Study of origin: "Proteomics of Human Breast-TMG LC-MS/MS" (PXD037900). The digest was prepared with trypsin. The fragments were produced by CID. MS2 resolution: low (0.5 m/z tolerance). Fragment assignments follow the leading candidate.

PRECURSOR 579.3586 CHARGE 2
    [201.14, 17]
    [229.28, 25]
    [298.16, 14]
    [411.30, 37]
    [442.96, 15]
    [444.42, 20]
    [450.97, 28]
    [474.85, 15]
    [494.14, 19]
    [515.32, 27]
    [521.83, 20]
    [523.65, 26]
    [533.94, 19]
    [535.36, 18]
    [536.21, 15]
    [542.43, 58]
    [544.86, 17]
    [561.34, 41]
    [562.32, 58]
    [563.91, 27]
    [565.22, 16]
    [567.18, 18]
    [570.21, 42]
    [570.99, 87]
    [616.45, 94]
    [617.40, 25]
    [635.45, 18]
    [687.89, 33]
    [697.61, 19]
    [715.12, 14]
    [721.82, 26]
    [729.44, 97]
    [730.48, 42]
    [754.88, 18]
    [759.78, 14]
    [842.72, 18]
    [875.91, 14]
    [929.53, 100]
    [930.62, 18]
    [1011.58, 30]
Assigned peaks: 444.42: y4, 515.32: y5 +A, 616.45: y6 +T, 729.44: y7 +L, 842.72: y8 +I, 929.53: y9 +S, 521.83: y10++ +L, 229.28: b2 +DL, 542.43: b5 +SIL, 1011.58: b10, 298.16: b3-H2O, 411.30: b4-H2O, 201.14: a2, 570.21: prec-H2O++, 617.40: y6 isotope, 730.48: y7 isotope, 930.62: y9 isotope
First choice: DLSILTAALIK
Conf.: very high, 99%
Molecular formula: C53H96N12O16
Calculated monoisotopic mass: 1156.7067 Da
Precursor error: -3.5 ppm
Explained intensity: 54%
Backbone bonds with an ion: 8 of 10
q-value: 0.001
Precursor neutral mass: 1156.703 Da